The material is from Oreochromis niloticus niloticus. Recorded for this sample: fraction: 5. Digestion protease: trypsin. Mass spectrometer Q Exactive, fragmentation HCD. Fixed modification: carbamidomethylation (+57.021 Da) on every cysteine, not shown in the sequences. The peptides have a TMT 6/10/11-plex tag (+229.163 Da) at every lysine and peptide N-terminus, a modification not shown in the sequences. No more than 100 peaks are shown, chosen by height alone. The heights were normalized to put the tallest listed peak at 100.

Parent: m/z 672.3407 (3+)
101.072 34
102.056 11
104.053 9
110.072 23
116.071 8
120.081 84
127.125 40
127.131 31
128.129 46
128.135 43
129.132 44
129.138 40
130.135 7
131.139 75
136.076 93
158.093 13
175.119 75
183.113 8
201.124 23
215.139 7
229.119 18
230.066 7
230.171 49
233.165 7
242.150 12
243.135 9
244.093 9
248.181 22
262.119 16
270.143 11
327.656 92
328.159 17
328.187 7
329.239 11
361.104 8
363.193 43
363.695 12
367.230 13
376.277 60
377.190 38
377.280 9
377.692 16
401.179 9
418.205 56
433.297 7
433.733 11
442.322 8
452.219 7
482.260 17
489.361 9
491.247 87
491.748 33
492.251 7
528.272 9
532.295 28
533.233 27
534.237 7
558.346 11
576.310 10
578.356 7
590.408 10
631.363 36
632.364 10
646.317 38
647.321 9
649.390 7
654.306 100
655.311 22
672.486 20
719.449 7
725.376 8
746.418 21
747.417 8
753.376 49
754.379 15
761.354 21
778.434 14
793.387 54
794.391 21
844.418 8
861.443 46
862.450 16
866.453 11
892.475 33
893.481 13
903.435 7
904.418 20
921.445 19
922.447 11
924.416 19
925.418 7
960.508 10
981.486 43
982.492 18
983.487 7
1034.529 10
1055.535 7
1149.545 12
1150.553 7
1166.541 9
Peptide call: HDGDVLDLQFLDQDR, secure, 99%
Molecular formula: C84[13C]4H136N23[15N]O30 | Precursor mass error: +2.2 ppm | Explained intensity: 67% | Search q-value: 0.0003
Ion assignments:
101.072  immonium Q
110.072  immonium H
120.081  immonium F
127.125  reporter ion
127.131  reporter ion
128.129  reporter ion
128.135  reporter ion
129.132  reporter ion
129.138  reporter ion
130.135  reporter ion
131.139  reporter ion
158.093  y1-NH3
175.119  y1
201.124  internal-LD-CO
229.119  internal-LD
230.171  tag ion
242.150  internal-LQ
244.093  internal-DQ
270.143  b3^2
327.656  b4^2
328.159  b4^2 M+1
328.187  internal-DVL
367.230  b1
377.190  b5^2
377.692  b5^2 M+1
401.179  y3-NH3
418.205  y3
433.733  b6^2
452.219  y7-H2O^2
482.260  b2
491.247  b7^2
491.748  b7^2 M+1
492.251  b7^2 M+2
533.233  y4
534.237  y4 M+1
646.317  y5
647.321  y5 M+1
654.306  b4
655.311  b4 M+1
725.376  a5
753.376  b5
754.379  b5 M+1
793.387  y6
794.391  y6 M+1
866.453  b6
903.435  y7-H2O
904.418  y7-NH3
921.445  y7
922.447  y7 M+1
981.486  b7
982.492  b7 M+1
983.487  b7 M+2
1034.529  y8